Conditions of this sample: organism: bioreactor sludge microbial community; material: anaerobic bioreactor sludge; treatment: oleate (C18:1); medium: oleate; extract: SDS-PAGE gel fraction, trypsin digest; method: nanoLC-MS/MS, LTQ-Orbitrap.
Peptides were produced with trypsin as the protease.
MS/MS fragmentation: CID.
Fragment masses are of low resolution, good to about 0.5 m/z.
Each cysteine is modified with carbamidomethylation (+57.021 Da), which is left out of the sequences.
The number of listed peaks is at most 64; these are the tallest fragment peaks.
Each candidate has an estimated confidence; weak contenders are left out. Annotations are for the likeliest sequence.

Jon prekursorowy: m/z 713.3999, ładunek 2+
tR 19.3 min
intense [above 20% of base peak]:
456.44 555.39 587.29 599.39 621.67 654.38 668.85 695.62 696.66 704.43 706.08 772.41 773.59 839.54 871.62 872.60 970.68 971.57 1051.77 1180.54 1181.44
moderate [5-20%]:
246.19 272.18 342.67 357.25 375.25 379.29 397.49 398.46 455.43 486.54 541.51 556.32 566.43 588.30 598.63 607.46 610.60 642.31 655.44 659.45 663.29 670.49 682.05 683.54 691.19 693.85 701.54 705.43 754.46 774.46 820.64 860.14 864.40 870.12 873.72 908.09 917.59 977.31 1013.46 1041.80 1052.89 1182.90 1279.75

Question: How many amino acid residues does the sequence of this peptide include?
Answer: Number of residues: 14.

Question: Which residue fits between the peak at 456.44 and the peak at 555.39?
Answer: Gap 98.95: valine (V), residue mass 99.07.

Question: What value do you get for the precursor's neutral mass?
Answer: In daltons, 1424.785, from (m/z − 1.00728) × 2.

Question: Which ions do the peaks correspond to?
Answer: 246.19 [y2] | 357.25 [a4 or y3-H2O] | 375.25 [y3] | 456.44 [b5] | 555.39 [b6] | 556.32 [b6 M+1] | 587.29 [y5] | 588.30 [y5 M+1] | 621.67 [y12^2+] | 654.38 [b7] | 655.44 [b7 M+1] | 704.43 [prec-H2O^2+] | 754.46 [y7-H2O] | 772.41 [y7] | 773.59 [y7 M+1] | 839.54 [b9] | 871.62 [y8] | 872.60 [y8 M+1] | 970.68 [y9] | 971.57 [y9 M+1] | 1041.80 [y10] | 1051.77 [b11] | 1052.89 [b11 M+1] | 1180.54 [b12] | 1181.44 [b12 M+1] | 1279.75 [b13]

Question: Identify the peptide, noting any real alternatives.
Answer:
1. IAEAAVVGKPDEVK | 99%